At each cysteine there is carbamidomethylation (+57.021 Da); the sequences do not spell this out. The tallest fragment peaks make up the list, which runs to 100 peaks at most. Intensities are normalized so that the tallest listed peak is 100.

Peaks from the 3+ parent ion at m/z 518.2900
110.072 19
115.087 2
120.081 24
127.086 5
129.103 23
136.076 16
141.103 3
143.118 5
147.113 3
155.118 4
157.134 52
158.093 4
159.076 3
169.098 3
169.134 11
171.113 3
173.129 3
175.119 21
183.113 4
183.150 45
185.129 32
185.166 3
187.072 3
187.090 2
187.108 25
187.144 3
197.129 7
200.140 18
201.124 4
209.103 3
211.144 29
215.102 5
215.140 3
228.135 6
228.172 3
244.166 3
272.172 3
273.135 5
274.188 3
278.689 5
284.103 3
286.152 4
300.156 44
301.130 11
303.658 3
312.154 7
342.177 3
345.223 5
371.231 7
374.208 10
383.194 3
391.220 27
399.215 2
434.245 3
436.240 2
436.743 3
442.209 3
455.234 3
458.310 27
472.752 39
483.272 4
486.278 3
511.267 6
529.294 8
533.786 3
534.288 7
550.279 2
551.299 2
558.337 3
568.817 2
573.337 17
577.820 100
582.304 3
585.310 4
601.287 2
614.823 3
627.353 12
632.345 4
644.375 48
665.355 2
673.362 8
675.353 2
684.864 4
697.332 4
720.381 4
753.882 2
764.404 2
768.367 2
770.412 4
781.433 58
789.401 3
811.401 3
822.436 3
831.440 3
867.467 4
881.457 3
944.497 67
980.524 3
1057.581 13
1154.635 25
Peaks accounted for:
m/z 110.072: H immonium
m/z 136.076: Y immonium
m/z 157.134: a2
m/z 158.093: y1-NH3
m/z 159.076: internal AD-CO
m/z 169.134: internal VP-CO
m/z 175.119: y1
m/z 183.150: internal PI-CO
m/z 185.129: b2
m/z 187.072: internal AD
m/z 187.108: internal DV-CO
m/z 197.129: internal VP
m/z 209.103: internal HA
m/z 211.144: internal PI
m/z 215.102: internal DV
m/z 273.135: internal YH-CO
m/z 274.188: y2
m/z 300.156: b3
m/z 301.130: internal YH
m/z 312.154: internal DVP
m/z 374.208: internal PIY
m/z 383.194: internal ADVP
m/z 391.220: y7++
m/z 458.310: y4
m/z 472.752: y8++
m/z 511.267: internal PIYH
m/z 529.294: y9++
m/z 568.817: y10-H2O++
m/z 573.337: y5
m/z 577.820: y10++
m/z 582.304: internal PIYHA
m/z 627.353: y11++
m/z 644.375: y6
m/z 684.864: y12++
m/z 697.332: internal PIYHAD
m/z 720.381: y13++
m/z 764.404: y7-NH3
m/z 781.433: y7
m/z 944.497: y8
m/z 980.524: b9
m/z 1057.581: y9
m/z 1154.635: y10
Putative peptide: LADVPIYHADALVR [99%]
Mods: none; Chemical formula: C71H113N19O20; Bond coverage: 12 of 13; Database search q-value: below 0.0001; Measured neutral mass: 1551.848 Da; Residues whose order the peaks leave open: A11-L12

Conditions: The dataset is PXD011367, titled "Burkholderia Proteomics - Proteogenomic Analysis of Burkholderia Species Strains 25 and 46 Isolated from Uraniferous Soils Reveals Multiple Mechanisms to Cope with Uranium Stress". The sample derives from Burkholderia sp. H5.7(2011). The sample: strain: SRS-46; genome: SAMN08567954; material: cells; treatment: untreated (no uranium); dose: 0 µM uranium; time: 1 day; medium: 4 M medium with 0.04% yeast extract. Proteins were subjected to digestion with trypsin. MS/MS acquired on Q Exactive.